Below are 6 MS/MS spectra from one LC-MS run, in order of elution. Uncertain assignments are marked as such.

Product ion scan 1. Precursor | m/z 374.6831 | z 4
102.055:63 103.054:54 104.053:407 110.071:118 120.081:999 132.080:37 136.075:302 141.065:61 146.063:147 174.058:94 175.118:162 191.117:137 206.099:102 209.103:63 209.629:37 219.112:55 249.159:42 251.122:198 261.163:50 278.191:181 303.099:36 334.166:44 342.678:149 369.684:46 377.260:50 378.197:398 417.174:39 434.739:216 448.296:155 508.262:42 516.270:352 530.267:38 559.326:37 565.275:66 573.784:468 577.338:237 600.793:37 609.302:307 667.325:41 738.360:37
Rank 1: MFADYLAHESRR
Confidence: 0.99
Formula: C65H98N20O19S
Ions assigned:
102.055 63 immonium E
103.054 54 unknown
104.053 407 immonium M
110.071 118 immonium H
120.081 999 immonium F
132.080 37 unknown
136.075 302 immonium Y
141.065 61 unknown
146.063 147 unknown
174.058 94 unknown
175.118 162 y1
191.117 137 int FA-28
206.099 102 unknown
209.103 63 int AH
209.629 37 y3(2+)
219.112 55 int FA
249.159 42 unknown
251.122 198 a2
261.163 50 unknown
278.191 181 unknown
303.099 36 unknown
334.166 44 y5-17(2+)
342.678 149 y5(2+)
369.684 46 y6-17(2+)
377.260 50 unknown
378.197 398 y6(2+)
417.174 39 unknown
434.739 216 y7(2+)
448.296 155 unknown
508.262 42 unknown
516.270 352 y8(2+)
530.267 38 y4-17
559.326 37 unknown
565.275 66 y9-17(2+)
573.784 468 y9(2+)
577.338 237 unknown
600.793 37 y10-17(2+)
609.302 307 y10(2+)
667.325 41 y5-17
738.360 37 y6-17

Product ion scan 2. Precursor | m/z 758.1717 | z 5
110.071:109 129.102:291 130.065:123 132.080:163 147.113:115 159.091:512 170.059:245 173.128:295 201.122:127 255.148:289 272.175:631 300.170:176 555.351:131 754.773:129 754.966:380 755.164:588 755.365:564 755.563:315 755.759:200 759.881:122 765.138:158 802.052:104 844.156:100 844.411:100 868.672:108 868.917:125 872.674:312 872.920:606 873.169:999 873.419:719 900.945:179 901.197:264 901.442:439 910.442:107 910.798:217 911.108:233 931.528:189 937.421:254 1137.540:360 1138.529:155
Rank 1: WLDESTPTKPIDNHAC[Carbamidomethyl]LC[Carbamidomethyl]SHDKLHPDKISIMK
Confidence: 0.60
Ions assigned:
110.071 109 immonium H
129.102 291 y1-18
130.065 123 unknown
132.080 163 unknown
147.113 115 y1
159.091 512 immonium W
170.059 245 unknown
173.128 295 unknown
201.122 127 unknown
255.148 289 unknown
272.175 631 a2
300.170 176 b2
555.351 131 unknown
754.773 129 precursor-17(5+)
754.966 380 unknown
755.164 588 unknown
755.365 564 unknown
755.563 315 unknown
755.759 200 unknown
759.881 122 unknown
765.138 158 unknown
802.052 104 y20(3+)
844.156 100 unknown
844.411 100 b15-18(2+)
868.672 108 unknown
868.917 125 unknown
872.674 312 unknown
872.920 606 unknown
873.169 999 unknown
873.419 719 unknown
900.945 179 unknown
901.197 264 unknown
901.442 439 unknown
910.442 107 y23(3+)
910.798 217 unknown
911.108 233 unknown
931.528 189 y8
937.421 254 unknown
1137.540 360 b10-18
1138.529 155 b10-17

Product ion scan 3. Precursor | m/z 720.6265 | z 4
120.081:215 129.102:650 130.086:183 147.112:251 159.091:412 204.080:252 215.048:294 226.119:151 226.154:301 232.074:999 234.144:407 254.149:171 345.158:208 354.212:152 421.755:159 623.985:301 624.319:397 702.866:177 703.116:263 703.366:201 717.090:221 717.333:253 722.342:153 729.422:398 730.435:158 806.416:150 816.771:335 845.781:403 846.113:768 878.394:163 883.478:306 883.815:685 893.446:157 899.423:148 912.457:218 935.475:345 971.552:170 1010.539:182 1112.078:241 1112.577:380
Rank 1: AC[Carbamidomethyl]ISPKPQKPWDKDAWEIPRESIK
Confidence: 0.90
Formula: C130H203N35O37S
Ions assigned:
120.081 215 unknown
129.102 650 y1-18
130.086 183 y1-17
147.112 251 y1
159.091 412 immonium W
204.080 252 a2
215.048 294 unknown
226.119 151 int PQ
226.154 301 int PK
232.074 999 b2
234.144 407 unknown
254.149 171 unknown
345.158 208 b3
354.212 152 int KPQ
421.755 159 y7(2+)
623.985 301 y15(3+)
624.319 397 y15(3+) isotope
702.866 177 y23(4+)
703.116 263 y23(4+) isotope
703.366 201 y23(4+) 2nd isotope
717.090 221 unknown
717.333 253 unknown
722.342 153 unknown
729.422 398 y6
730.435 158 unknown
806.416 150 unknown
816.771 335 y20(3+)
845.781 403 y21(3+)
846.113 768 y21(3+) isotope
878.394 163 unknown
883.478 306 y22(3+)
883.815 685 y22(3+) isotope
893.446 157 unknown
899.423 148 unknown
912.457 218 unknown
935.475 345 y15(2+)
971.552 170 y8
1010.539 182 b9
1112.078 241 y18(2+)
1112.577 380 y18(2+) isotope

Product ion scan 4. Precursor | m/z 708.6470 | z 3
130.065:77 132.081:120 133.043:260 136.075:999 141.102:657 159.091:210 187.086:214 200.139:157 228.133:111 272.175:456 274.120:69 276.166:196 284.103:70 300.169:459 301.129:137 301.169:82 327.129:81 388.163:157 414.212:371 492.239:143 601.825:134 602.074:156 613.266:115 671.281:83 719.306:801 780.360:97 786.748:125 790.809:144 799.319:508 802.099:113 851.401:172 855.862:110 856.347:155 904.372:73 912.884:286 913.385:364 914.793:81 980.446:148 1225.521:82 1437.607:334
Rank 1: LWNLC[Carbamidomethyl]PDNMEAC[Carbamidomethyl]KSETR
Confidence: 0.99
Formula: C87H138N26O30S3
Ions assigned:
130.065 77 unknown
132.081 120 unknown
133.043 260 immonium C(cam)
136.075 999 unknown
141.102 657 unknown
159.091 210 immonium W
187.086 214 unknown
200.139 157 int NL-28
228.133 111 int NL
272.175 456 a2
274.120 69 int LC[Carbamidomethyl]
276.166 196 y2
284.103 70 unknown
300.169 459 b2
301.129 137 int WN
301.169 82 unknown
327.129 81 int PDN
388.163 157 int NLC[Carbamidomethyl]
414.212 371 b3
492.239 143 y4
601.825 134 unknown
602.074 156 unknown
613.266 115 y10(2+)
671.281 83 unknown
719.306 801 y12(2+)
780.360 97 y6
786.748 125 unknown
790.809 144 y13-17(2+)
799.319 508 y13(2+)
802.099 113 unknown
851.401 172 y7
855.862 110 y14(2+)
856.347 155 unknown
904.372 73 y15-17(2+)
912.884 286 y15(2+)
913.385 364 y15(2+) isotope
914.793 81 unknown
980.446 148 y8
1225.521 82 y10
1437.607 334 y12

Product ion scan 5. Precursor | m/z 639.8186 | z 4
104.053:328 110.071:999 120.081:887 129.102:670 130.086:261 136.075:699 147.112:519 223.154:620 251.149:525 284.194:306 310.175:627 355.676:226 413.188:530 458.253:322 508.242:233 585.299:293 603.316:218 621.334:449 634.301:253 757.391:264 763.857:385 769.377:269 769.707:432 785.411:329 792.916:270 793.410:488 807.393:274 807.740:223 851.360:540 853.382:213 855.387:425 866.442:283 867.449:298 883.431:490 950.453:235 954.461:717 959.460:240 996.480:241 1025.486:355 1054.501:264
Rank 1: HITDKDDFANNREFITMVVYK
Confidence: 0.90
Formula: C114H174N30O35S
Ions assigned:
104.053 328 immonium M
110.071 999 immonium H
120.081 887 immonium F
129.102 670 y1-18
130.086 261 y1-17
136.075 699 immonium Y
147.112 519 y1
223.154 620 a2
251.149 525 b2
284.194 306 unknown
310.175 627 y2
355.676 226 b6(2+)
413.188 530 b7(2+)
458.253 322 unknown
508.242 233 unknown
585.299 293 unknown
603.316 218 unknown
621.334 449 unknown
634.301 253 unknown
757.391 264 y12(2+)
763.857 385 unknown
769.377 269 y19(3+)
769.707 432 y19(3+) isotope
785.411 329 unknown
792.916 270 y13(2+)
793.410 488 y13(2+) isotope
807.393 274 unknown
807.740 223 unknown
851.360 540 unknown
853.382 213 unknown
855.387 425 unknown
866.442 283 y14(2+)
867.449 298 unknown
883.431 490 unknown
950.453 235 b16-18(2+)
954.461 717 unknown
959.460 240 b16(2+)
996.480 241 unknown
1025.486 355 b9-18
1054.501 264 unknown
Probable co-eluting peptide: HQLEIFDALGSQAC[Carbamidomethyl]SNK (3+), giving b5 621.334, y8 851.360, b7 883.431, b8 954.461

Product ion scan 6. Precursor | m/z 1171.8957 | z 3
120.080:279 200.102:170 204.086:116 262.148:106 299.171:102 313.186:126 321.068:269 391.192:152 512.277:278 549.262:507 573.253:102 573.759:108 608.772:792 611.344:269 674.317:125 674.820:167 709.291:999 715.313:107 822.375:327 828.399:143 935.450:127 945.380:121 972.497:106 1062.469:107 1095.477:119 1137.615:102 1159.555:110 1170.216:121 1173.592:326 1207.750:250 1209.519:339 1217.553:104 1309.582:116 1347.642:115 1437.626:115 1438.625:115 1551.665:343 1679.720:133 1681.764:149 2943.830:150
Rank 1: C[Carbamidomethyl]C[Carbamidomethyl]INGASTVVTAIFGGILQNEVNC[Carbamidomethyl]LIC[Carbamidomethyl]GTESR
Confidence: 0.90
Formula: C145H241N43O50S4
Ions assigned:
120.080 279 immonium F
200.102 170 unknown
204.086 116 unknown
262.148 106 y2
299.171 102 unknown
313.186 126 unknown
321.068 269 b2
391.192 152 y3
512.277 278 unknown
549.262 507 y5
573.253 102 unknown
573.759 108 unknown
608.772 792 unknown
611.344 269 unknown
674.317 125 unknown
674.820 167 unknown
709.291 999 y6
715.313 107 unknown
822.375 327 y7
828.399 143 unknown
935.450 127 y8
945.380 121 b9-18
972.497 106 unknown
1062.469 107 b10
1095.477 119 y9
1137.615 102 unknown
1159.555 110 unknown
1170.216 121 unknown
1173.592 326 unknown
1207.750 250 unknown
1209.519 339 y10
1217.553 104 b12-17
1309.582 116 unknown
1347.642 115 b13
1437.626 115 y12
1438.625 115 y12 isotope
1551.665 343 y13
1679.720 133 y14
1681.764 149 unknown
2943.830 150 unknown

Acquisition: In terms of species, the sample is from Homo sapiens. Proteins were subjected to digestion with trypsin. For these spectra the fragmentation method was HCD.